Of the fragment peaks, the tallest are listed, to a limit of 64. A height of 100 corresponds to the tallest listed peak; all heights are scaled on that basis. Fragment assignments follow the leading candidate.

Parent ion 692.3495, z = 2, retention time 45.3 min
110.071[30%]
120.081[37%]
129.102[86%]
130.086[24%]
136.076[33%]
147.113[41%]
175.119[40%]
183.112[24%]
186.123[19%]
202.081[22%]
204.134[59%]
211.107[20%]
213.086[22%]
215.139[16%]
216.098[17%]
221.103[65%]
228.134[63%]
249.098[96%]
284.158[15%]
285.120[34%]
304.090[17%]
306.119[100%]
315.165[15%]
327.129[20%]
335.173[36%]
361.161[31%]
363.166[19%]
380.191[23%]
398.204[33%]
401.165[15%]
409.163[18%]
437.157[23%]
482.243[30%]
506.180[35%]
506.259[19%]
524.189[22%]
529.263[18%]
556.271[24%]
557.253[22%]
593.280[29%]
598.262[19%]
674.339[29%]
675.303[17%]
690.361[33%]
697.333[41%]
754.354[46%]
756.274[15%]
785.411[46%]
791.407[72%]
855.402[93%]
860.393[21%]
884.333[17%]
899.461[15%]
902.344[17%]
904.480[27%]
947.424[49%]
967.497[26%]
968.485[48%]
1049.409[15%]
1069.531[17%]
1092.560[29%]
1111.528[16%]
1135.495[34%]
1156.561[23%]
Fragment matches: immonium F = 120.081, y(1) = 175.119, b(2)-NH3 = 211.107, b(2) = 228.134, b(3) = 315.165, b(4)-H2O = 398.204, y(4) = 598.262, y(6)-CH4SO = 690.361, y(5) = 697.333, y(6) = 754.354, y(7)-CH4SO = 791.407, y(7) = 855.402, y(8) = 968.485, y(9) = 1069.531, y(10)-CH4SO = 1092.560, y(10) = 1156.561
Best match: LNSTITGVEM(ox)FR (prob. 99%)
Chemical formula: C59H98N16O20S; Precursor mass error: -1.4 ppm; Share of listed intensity explained: 30%; Cleavages seen: 8 of 11; Measured neutral mass: 1382.684 Da; Order not shown by the fragments: L1-N2, E9-F11

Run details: The sample material stems from Maribacter sp. MAR_2009_72. Sample details: strain: MAR_2009_72 (DSM 29384); material: cells; medium: HaHa_100V with 0.3 g/L casamino acids; treatment: galactose; dose: 2 g/L; time: harvest at OD600 0.25. Proteins were proteolysed with trypsin. Instrument: Q Exactive HF (fragmentation by HCD).